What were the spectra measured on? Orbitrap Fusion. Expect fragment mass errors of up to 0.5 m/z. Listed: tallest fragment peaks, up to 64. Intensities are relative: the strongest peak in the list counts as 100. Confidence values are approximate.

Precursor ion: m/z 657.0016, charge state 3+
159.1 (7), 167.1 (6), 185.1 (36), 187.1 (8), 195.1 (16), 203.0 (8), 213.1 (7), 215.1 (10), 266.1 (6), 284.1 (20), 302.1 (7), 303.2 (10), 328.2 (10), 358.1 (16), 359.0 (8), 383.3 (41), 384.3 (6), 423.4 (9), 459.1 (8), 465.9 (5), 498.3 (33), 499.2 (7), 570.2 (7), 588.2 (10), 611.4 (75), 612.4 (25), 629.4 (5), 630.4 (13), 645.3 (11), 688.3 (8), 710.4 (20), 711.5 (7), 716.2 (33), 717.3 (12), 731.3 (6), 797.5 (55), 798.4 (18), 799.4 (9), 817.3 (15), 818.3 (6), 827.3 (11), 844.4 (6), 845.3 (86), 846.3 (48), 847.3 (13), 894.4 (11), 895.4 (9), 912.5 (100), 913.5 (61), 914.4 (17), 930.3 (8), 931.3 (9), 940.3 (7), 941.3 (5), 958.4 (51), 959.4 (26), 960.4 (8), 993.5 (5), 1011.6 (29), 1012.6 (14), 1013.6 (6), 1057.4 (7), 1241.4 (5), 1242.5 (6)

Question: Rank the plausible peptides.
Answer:
* GHYTEGAELVDSVLDVVR[Label:13C(6)15N(4)] | 99%

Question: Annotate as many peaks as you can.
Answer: 185.1 (y1); 284.1 (y2); 383.3 (y3); 498.3 (y4); 611.4 (y5); 710.4 (y6); 797.5 (y7); 912.5 (y8); 1011.6 (y9); 195.1 (b2); 358.1 (b3); 459.1 (b4); 588.2 (b5); 645.3 (b6); 716.2 (b7); 845.3 (b8); 423.4 (b8 2+); 958.4 (b9); 1057.4 (b10); 630.4 (b12 2+); 266.1 (y2-H2O); 894.4 (y8-H2O); 570.2 (b5-H2O); 827.3 (b8-H2O); 940.3 (b9-H2O); 1241.4 (b12-H2O); 688.3 (a7); 817.3 (a8); 384.3 (y3 13C); 499.2 (y4 13C); 612.4 (y5 13C); 711.5 (y6 13C); 717.3 (b7 13C); 798.4 (y7 13C); 846.3 (b8 13C); 913.5 (y8 13C); 941.3 (b9-H2O 13C); 959.4 (b9 13C); 1012.6 (y9 13C)

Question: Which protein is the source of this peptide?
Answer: Tubulin beta-3 chain (TUBB3, Q13509), residues 104 to 121; number of other genes with the same peptide: 4.

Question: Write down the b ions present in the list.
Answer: b2, b3, b4, b5, b6, b7, b8, b9, b10 and b12.

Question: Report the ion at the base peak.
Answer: What appears at m/z 912.5 is y8, namely the last 8 residues (DSVLDVVR), charge 1+.

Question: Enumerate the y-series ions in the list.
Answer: y1, y2, y3, y4, y5, y6, y7, y8 and y9.